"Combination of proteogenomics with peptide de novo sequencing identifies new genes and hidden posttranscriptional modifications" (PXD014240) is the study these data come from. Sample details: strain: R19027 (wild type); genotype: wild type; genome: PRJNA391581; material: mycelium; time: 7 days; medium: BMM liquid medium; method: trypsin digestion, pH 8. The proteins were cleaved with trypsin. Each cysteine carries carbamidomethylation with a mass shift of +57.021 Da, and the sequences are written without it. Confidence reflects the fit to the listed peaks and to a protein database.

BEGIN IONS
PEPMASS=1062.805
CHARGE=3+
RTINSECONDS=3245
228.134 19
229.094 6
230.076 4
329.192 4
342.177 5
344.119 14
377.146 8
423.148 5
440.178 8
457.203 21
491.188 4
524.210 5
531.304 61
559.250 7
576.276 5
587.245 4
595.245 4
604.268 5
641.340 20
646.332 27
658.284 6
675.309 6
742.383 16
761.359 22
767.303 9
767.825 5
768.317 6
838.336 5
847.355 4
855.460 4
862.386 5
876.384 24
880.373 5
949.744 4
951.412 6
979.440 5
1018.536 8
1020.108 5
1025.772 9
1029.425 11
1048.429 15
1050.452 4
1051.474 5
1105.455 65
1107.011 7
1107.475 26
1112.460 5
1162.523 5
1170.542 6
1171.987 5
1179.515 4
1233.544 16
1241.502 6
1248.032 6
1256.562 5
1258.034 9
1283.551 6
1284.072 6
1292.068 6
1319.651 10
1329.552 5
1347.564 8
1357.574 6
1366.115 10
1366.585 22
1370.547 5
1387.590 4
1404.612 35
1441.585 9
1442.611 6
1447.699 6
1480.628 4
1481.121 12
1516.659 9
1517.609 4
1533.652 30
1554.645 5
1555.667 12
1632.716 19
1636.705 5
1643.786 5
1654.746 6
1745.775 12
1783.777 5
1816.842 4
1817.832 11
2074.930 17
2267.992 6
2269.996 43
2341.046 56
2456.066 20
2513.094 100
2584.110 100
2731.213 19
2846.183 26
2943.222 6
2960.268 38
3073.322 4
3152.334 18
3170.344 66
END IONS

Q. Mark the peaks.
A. y4 at 531.304, y5 at 646.332, y6 at 761.359, y7 at 876.384, y9 at 1048.429, y10 at 1105.455, y11 at 1233.544, y13 at 1404.612, y14 at 1533.652, y15 at 1632.716, y17 at 1816.842, y19 at 2074.930, y22++ at 1170.542, y24++ at 1256.562, y25++ at 1292.068, y29 at 3073.322, b2 at 228.134, b3 at 342.177, b4 at 457.203, b5 at 604.268, b6 at 675.309, b8 at 847.355, b11 at 1112.460, b12 at 1241.502, b13 at 1370.547, b14 at 1441.585, y13-NH3 at 1387.590, y24-NH3++ at 1248.032, y25-NH3++ at 1283.551, b4-NH3 at 440.178, b5-NH3 at 587.245, b6-NH3 at 658.284, b16-NH3 at 1636.705, a5 at 576.276, int GGD at 230.076, int NND at 344.119, int NDF at 377.146, int NNDF at 491.188

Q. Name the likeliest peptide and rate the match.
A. {"LNNDFAGDAGHEEALVEGNKGGDDDDGWLR": "99%"}

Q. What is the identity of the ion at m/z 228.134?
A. Identity of m/z 228.134: b2 - the first 2 residues (LN), charge 1+.

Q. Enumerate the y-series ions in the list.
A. y4, y5, y6, y7, y9, y10, y11, y13, y14, y15, y17, y19, y22, y24, y25 and y29.

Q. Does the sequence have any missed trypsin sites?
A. Yes, 1: after K20.

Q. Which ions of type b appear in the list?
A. b2, b3, b4, b5, b6, b8, b11, b12, b13 and b14.